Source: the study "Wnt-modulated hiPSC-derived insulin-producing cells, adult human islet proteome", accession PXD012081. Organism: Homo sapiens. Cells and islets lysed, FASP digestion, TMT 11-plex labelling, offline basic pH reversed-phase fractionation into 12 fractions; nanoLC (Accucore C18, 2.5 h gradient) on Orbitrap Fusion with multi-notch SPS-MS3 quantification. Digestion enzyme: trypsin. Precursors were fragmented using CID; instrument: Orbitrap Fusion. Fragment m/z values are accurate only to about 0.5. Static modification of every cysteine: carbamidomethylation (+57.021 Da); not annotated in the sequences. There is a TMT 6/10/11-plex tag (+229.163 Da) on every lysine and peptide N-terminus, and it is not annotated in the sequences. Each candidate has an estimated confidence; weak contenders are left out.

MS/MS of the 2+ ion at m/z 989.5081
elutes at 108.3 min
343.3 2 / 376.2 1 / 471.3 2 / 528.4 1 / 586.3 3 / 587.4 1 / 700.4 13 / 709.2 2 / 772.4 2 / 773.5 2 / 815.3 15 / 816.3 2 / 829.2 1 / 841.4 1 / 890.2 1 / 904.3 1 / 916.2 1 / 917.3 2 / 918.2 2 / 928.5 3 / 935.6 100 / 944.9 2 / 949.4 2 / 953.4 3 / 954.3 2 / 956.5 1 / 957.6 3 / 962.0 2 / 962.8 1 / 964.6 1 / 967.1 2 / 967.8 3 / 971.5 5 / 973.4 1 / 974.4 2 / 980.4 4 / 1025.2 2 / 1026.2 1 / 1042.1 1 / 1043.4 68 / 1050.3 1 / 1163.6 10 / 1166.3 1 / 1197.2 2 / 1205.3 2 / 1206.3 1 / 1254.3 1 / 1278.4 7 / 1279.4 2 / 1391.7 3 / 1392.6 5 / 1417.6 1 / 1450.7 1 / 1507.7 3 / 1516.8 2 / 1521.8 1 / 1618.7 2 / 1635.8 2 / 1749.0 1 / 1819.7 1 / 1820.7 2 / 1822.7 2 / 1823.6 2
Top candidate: LQGGDDLDPNYVLSSR
ID confidence: almost certain
PTMs: only the fixed ones
Calculated mass: 1977.0006 Da
Backbone bonds with an ion: 5 of 15
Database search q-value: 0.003
Precursor neutral mass: 1977.002 Da
Order not shown by the fragments: L1-Q2, G3-D5, P9-R16
Matched peaks: 935.6 (y8) | 1043.4 (b8) | 815.3 (b6) | 700.4 (b5) | 1163.6 (y10) | 1278.4 (y11) | 980.4 (parent-H2O^2) | 928.5 (b7) | 1507.7 (y14) | 1618.7 (y15-NH3) | 471.3 (b2) | 917.3 (y8-H2O) | 816.3 (b6+i) | 1279.4 (y11+i)